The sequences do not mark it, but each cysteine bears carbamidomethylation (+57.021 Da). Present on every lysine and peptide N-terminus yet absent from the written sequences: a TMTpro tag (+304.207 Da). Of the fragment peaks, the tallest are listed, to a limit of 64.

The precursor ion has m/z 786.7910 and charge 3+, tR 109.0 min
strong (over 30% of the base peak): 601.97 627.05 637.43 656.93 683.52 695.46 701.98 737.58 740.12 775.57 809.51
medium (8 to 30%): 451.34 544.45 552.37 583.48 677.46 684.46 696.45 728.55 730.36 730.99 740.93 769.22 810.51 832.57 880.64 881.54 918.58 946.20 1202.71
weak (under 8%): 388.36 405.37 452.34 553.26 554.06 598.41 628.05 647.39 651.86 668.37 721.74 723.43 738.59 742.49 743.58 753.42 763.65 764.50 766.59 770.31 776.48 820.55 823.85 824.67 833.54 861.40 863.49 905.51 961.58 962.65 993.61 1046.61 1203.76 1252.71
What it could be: {"VVSEIESGFLLANPFK": "99%"}
PTMs: only the fixed ones; Matched intensity: 53%; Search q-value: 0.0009; Organism: Homo sapiens; Observed mass: 2357.351 Da; Residues the ladder does not order: V1-E4, S7-F9
Fragment ions: y1 at 451.34, y2 at 598.41, y3 at 695.46, y4 at 809.51, y4^2 at 405.37, y5 at 880.64, y6 at 993.61, y12^2 at 820.55, b5 at 832.57, b6 at 961.58, b9 at 1252.71, b9^2 at 627.05, b10^2 at 683.52, b11^2 at 740.12, b12^2 at 775.57, y3-H2O at 677.46, y5-NH3 at 863.49, b8-H2O^2 at 544.45, b11-H2O^2 at 730.99, b12-H2O^2 at 766.59, y1+i at 452.34, y3+i at 696.45, y4+i at 810.51, b5+i at 833.54, y5+i at 881.54

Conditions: The sample was sourced from Homo sapiens. Conditions of this sample: material: retina (macular punch inferior to fovea); mixed in multiplex: post-mortem interval 12 h and 18 h, 7 donors; fraction: high pH fraction 33% acetonitrile. The enzyme used for digestion was trypsin. Precursors were fragmented using CID; instrument: Orbitrap Eclipse. Expect fragment mass errors of up to 0.5 m/z.